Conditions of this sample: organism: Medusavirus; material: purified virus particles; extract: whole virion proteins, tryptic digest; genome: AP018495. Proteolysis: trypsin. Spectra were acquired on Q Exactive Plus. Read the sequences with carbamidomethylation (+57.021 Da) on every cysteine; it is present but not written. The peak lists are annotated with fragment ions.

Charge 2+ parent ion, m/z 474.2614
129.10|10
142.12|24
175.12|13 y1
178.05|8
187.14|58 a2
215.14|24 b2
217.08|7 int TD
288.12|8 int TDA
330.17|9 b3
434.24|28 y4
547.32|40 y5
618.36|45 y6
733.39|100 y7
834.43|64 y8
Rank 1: ITDALSATR
Confidence in the match: 99%
Modifications: none
Calculated monoisotopic mass: 946.5084 Da
Explained intensity: 90%
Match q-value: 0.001
Neutral mass: 946.508 Da